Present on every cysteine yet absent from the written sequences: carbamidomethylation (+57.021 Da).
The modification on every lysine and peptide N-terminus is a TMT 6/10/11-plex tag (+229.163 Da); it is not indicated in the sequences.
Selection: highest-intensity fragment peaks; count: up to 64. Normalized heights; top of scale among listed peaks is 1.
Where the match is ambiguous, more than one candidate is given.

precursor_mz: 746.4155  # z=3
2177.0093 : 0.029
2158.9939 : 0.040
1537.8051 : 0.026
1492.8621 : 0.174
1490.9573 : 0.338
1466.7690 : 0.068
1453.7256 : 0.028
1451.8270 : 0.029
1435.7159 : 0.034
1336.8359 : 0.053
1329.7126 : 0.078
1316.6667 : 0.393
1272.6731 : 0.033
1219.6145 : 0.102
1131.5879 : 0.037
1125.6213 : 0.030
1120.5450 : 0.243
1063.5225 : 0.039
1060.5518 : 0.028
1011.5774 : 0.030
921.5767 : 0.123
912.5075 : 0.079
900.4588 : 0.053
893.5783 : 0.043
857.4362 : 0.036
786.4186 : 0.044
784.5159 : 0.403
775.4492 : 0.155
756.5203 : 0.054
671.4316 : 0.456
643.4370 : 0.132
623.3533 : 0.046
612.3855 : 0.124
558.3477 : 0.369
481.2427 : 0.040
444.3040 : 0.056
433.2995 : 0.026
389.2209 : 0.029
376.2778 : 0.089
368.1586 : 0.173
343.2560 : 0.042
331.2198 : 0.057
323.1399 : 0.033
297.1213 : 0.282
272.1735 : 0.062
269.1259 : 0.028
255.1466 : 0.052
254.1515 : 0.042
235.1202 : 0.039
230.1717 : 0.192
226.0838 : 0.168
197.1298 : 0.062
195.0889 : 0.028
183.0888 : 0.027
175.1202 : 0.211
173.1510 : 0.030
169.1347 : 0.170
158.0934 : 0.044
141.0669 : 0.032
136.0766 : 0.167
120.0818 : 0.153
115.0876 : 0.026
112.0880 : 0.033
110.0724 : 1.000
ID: TINLLHPVGYNYYATLR (prob. 99%)
Modified residues: only the fixed ones | Mass error: +1.8 ppm | Share of listed intensity explained: 63% | Bonds covered: 13 of 16 | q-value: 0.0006 | Protein: NAD kinase (nadK, Q0KCJ8) | Protein positions: 274-290 | Species: Cupriavidus necator | Neutral mass: 2236.225 Da | Residues the ladder does not order: Y13-L16
Interpreted peaks:
imm(H): 110.07
b4: 671.43
b5: 784.52
y11: 1316.67
b3: 558.35
y9: 1120.55
y1: 175.12
whole tag: 230.17
internal PV-28: 169.13
imm(Y): 136.08
a4: 643.44
b6: 921.58
y10: 1219.61
internal PV: 197.13
b1: 331.22
b2: 444.30
a5: 756.52
y7: 900.46
y5: 623.35
y6: 786.42
y1-17: 158.09
a6: 893.58
internal PVG: 254.15
y8: 1063.52
internal HP: 235.12
y12-18: 1435.72
imm(R-17): 112.09
b11: 1451.83
y12: 1453.73

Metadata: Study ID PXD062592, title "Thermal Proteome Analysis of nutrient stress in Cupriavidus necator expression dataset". The sample was taken from Cupriavidus necator H16. Experimental condition: strain: H16; material: cells. For digestion, trypsin was used. The measurements were made on Q Exactive. Fragment peaks have been charge-reduced to 1+ wherever their charge could be determined.